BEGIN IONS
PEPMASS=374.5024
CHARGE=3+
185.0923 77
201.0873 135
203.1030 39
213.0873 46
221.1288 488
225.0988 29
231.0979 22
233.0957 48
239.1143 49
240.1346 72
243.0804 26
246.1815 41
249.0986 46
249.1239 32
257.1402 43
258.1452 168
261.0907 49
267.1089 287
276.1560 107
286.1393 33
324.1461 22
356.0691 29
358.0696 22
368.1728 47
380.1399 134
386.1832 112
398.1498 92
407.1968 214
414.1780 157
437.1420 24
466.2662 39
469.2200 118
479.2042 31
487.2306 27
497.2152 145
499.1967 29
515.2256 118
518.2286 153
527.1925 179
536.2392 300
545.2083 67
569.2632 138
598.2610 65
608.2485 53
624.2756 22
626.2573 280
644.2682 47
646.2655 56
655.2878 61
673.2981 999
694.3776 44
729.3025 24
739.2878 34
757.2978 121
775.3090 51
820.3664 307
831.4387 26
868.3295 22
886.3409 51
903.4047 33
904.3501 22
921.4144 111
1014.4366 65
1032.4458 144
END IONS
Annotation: b2 (201.0873) | internal ET-CO (203.1030) | internal ET-H2O (213.0873) | internal TF-CO (221.1288) | internal ET (231.0979) | internal EM-CO (233.0957) | internal HE-CO (239.1143) | internal EM-H2O (243.0804) | internal HE-H2O (249.0986) | internal TF (249.1239) | y2-H2O (258.1452) | internal EM (261.0907) | internal HE (267.1089) | y2 (276.1560) | internal TFH-H2O (368.1728) | internal HEM-H2O (380.1399) | internal TFH (386.1832) | internal HEM (398.1498) | y3 (407.1968) | internal FHE (414.1780) | internal ETFH (515.2256) | y4-H2O (518.2286) | internal HEME (527.1925) | y4 (536.2392) | y5-H2O (655.2878) | y5 (673.2981) | y6 (820.3664) | y7-H2O (903.4047) | y7 (921.4144) | y8-H2O (1032.4458)
Putative peptide: AETFHEMEK
Reliability: 99%
Matched intensity: 70%
Protein: Acetyl-CoA carboxylase (ACC1, Q00955)
Protein's organism: Saccharomyces cerevisiae
Stretches of unproven order: A1-E2, E8-K9

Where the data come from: The biological source of the sample is Saccharomyces cerevisiae. Strep-Tactin affinity pull-down eluates reduced (TCEP), alkylated (IAA), S-trap tryptic digestion, OASIS desalting; nano-LC C18 (50 cm) 90 min gradient, data-dependent HCD on Orbitrap Fusion Lumos. Experimental condition: material: affinity pull-down eluate. Proteolytic enzyme: trypsin. Instrument: Orbitrap Fusion Lumos. Note that fragments of known charge are reported as if singly charged.